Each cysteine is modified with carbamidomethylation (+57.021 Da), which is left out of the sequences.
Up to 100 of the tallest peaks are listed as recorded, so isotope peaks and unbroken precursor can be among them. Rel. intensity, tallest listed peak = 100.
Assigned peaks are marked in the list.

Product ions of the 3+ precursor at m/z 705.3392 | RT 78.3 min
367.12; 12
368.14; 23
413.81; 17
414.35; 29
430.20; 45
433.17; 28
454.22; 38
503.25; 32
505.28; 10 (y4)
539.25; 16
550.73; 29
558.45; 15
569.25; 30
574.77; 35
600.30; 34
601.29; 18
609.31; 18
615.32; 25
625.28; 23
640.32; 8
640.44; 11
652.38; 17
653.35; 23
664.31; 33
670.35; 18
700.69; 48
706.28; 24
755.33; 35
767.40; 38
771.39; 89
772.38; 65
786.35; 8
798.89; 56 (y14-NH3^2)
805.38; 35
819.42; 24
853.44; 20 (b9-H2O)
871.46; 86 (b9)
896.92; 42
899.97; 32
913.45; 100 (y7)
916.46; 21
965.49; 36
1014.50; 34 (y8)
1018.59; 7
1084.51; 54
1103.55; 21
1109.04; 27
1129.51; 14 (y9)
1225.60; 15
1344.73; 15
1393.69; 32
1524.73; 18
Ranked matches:
1. ANSVETGLVNDTFNFFNPK (90%)
Calculated monoisotopic mass: 2113.0116 Da
Error: -7.5 ppm
Bond coverage: 5 of 18
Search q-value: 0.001

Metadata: The origin of the sample is Flavobacterium johnsoniae. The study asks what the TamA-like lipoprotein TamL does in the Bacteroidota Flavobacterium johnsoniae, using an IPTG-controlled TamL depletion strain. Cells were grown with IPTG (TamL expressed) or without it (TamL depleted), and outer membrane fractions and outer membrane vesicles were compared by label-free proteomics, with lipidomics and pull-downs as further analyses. Sample details: medium: CYE medium. Proteins were proteolysed with trypsin. Acquired on timsTOF Pro.